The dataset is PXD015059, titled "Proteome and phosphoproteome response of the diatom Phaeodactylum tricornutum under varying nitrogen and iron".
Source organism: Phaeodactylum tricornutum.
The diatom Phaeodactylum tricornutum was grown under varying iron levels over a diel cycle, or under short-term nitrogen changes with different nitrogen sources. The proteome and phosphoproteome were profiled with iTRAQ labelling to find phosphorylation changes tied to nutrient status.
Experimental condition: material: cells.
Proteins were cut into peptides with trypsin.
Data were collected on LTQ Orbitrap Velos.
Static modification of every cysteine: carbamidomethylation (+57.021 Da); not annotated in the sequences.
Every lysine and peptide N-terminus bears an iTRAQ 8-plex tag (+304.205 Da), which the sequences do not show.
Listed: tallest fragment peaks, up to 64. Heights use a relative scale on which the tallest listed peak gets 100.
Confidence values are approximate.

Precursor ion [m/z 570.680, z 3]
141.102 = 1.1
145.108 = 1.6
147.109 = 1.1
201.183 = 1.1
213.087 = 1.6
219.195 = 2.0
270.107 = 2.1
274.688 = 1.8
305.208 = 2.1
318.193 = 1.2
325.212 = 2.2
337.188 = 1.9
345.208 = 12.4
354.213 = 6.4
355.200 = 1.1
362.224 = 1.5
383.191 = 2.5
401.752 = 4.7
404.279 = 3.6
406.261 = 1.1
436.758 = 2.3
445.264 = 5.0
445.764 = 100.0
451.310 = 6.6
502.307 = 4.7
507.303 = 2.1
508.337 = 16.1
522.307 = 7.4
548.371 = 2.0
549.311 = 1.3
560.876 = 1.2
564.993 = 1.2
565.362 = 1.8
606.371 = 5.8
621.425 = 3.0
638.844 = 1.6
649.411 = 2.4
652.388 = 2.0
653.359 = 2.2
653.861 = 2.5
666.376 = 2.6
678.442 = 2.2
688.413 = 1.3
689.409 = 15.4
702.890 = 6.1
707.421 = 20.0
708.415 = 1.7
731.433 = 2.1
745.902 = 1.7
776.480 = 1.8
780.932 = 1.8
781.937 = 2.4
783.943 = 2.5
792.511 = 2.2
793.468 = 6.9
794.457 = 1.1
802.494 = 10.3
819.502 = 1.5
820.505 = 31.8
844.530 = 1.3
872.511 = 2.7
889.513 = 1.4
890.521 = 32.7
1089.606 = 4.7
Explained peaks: y6++ = 445.764, y6+ = 890.521, b5+ = 820.505, b4+ = 707.421, y2+ = 508.337, b4-H2O+ = 689.409, b5-H2O+ = 802.494, y5+ = 793.468, b3+ = 606.371, y7++ = 502.307, b8+ = 1089.606, y3+ = 621.425, internal LPN[+0.9840]G = 383.191, a5+ = 792.511, y4+ = 678.442, internal PN[+0.9840]G = 270.107, b2+ = 507.303, internal PN[+0.9840] = 213.087, b1+ = 406.261
Plausible peptides: {"TTVTLPN[+0.9840]GIGK": "99%"}
Molecular formula: C62[13C]14H132N18[15N]2O23
Backbone bonds with an ion: 9 of 10
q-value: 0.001
Protein's organism: Phaeodactylum tricornutum
Precursor neutral mass: 1709.018 Da